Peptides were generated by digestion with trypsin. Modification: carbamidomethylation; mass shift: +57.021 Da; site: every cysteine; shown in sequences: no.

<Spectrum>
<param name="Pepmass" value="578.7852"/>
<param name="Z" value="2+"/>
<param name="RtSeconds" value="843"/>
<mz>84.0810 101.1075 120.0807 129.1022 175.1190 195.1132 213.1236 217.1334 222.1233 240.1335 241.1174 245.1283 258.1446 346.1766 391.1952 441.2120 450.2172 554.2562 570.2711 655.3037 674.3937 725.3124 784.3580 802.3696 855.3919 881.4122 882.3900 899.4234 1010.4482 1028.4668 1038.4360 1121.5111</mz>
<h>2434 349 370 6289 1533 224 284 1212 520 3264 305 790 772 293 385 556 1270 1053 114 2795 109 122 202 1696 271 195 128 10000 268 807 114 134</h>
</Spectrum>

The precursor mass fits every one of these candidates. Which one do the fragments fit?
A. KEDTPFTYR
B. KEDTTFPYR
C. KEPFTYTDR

Answer: C
In terms of matched b and y ions, the counts are 5 for A, 5 for B and 9 for C.

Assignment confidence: 0.99
Assigned peaks: 175.1190 -> y1, 391.1952 -> y3, 554.2562 -> y4, 655.3037 -> y5, 802.3696 -> y6, 899.4234 -> y7, 450.2172 -> y7^2, 1028.4668 -> y8, 258.1446 -> b2, 784.3580 -> y6-H2O, 881.4122 -> y7-H2O, 882.3900 -> y7-NH3, 441.2120 -> y7-H2O^2, 1010.4482 -> y8-H2O, 240.1335 -> b2-H2O, 241.1174 -> b2-NH3, 101.1075 -> a1, 570.2711 -> precursor-NH3^2, 217.1334 -> internal PF-CO, 245.1283 -> internal PF, 346.1766 -> internal PFT, 725.3124 -> internal PFTYTD, 84.0810 -> imm K-NH3, 120.0807 -> imm F